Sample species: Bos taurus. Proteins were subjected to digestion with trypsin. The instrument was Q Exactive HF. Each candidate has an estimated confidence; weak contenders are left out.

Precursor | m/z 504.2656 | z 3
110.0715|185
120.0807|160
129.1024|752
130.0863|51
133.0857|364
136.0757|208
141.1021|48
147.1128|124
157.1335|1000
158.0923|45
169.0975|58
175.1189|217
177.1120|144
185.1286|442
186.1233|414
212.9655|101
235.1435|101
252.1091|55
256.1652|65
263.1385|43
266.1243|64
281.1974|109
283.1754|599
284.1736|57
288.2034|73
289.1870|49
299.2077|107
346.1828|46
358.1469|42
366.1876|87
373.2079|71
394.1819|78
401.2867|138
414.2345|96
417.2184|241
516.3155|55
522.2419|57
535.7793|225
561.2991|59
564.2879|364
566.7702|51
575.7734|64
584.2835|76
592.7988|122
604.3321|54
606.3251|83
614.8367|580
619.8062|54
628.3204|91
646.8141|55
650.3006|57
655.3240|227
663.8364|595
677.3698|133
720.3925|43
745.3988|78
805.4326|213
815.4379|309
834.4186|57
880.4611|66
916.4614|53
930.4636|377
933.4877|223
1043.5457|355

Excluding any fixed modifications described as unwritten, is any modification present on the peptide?
No.

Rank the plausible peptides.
{"ALAANHQQLFANGR": "almost certain"}

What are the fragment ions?
110.07 (immonium H); 120.08 (immonium F); 157.13 (a2+); 158.09 (y1-NH3+); 175.12 (y1+); 185.13 (b2+); 252.11 (int. NH); 256.17 (b3+); 266.12 (int. HQ); 346.18 (y3+); 394.18 (int. HQQ); 417.22 (y4+); 535.78 (y9++); 564.29 (y5+); 584.28 (y10-NH3++); 592.80 (y10++); 619.81 (y11-NH3++); 628.32 (y11++); 655.32 (y12-NH3++); 663.84 (y12++); 677.37 (y6+); 805.43 (y7+); 834.42 (b8+); 916.46 (y8-NH3+); 933.49 (y8+)

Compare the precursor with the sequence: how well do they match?
That is an error of -3.4 ppm, since the calculated m/z is 504.2673.